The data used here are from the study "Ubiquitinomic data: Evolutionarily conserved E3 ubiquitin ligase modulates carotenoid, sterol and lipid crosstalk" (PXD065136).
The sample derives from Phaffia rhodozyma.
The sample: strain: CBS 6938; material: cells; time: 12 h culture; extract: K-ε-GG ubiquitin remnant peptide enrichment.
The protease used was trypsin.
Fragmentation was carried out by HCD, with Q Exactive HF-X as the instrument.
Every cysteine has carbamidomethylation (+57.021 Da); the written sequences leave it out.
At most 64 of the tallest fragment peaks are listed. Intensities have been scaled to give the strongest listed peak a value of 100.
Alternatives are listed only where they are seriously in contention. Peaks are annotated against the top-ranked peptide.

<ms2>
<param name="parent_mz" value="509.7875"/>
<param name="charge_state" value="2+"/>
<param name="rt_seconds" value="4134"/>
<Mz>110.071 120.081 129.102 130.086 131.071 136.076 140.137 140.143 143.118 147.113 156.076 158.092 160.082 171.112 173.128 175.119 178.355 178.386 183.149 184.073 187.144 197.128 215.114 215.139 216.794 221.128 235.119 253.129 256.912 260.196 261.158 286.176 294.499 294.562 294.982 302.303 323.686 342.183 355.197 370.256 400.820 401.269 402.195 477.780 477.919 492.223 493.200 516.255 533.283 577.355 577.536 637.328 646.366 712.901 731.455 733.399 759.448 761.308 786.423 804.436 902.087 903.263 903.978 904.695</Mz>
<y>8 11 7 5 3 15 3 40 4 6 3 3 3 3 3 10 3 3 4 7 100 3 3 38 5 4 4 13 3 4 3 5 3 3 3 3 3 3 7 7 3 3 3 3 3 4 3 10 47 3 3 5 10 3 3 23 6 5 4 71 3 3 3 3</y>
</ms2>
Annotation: 175.12 = y1 +R, 533.28 = y4 +PNF, 646.37 = y5 +I, 323.69 = y5++, 733.40 = y6 +S, 804.44 = y7 +A, 215.14 = b2 +TL, 286.18 = b3 +A, 158.09 = y1-NH3, 516.26 = y4-NH3, 786.42 = y7-H2O, 197.13 = b2-H2O, 355.20 = b4-H2O, 187.14 = a2, 120.08 = F immonium
Peptide call: TLASIPNFR [99%]
Mods: none; Elemental formula: C46H75N13O13; Error: -0.3 ppm; Explained intensity: 59%; Bonds covered: 5 of 8; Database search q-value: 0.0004; Taxon: Phaffia rhodozyma; Precursor neutral mass: 1017.560 Da